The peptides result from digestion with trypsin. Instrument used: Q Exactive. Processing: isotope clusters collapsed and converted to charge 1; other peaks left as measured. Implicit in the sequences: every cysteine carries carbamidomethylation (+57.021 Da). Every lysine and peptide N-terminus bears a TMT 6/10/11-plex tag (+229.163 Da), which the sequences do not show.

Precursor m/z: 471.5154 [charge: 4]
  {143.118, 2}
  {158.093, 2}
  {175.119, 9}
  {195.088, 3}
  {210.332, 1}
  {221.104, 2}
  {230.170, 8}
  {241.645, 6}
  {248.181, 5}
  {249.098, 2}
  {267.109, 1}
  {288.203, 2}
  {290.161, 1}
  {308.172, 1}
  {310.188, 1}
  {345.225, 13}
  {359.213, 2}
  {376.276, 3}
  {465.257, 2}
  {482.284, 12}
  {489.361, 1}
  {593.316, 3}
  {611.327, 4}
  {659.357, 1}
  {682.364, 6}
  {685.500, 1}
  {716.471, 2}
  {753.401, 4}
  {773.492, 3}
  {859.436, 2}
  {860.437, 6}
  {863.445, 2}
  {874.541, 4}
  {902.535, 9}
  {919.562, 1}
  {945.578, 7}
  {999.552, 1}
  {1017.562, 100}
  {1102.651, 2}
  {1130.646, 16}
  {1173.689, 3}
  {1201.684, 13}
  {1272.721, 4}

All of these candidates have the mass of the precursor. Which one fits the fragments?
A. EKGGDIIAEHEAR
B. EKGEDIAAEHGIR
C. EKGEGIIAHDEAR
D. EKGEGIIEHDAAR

EKGEDIAAEHGIR, candidate B.

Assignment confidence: almost certain, 99%
Ions assigned:
ion	m/z
y1-NH3	158.093
y1	175.119
internal HG	195.088
tag ion	230.170
y4++	241.645
internal EH-H2O	249.098
internal EH	267.109
y2	288.203
internal HGI	308.172
y3	345.225
b1	359.213
y4-NH3	465.257
y4	482.284
y5-H2O	593.316
y5	611.327
internal KGED	659.357
y6	682.364
b2	716.471
y7	753.401
b3	773.492
a4	874.541
b4	902.535
b5-H2O	999.552
b5	1017.562
a6	1102.651
b6	1130.646
a7	1173.689
b7	1201.684
b8	1272.721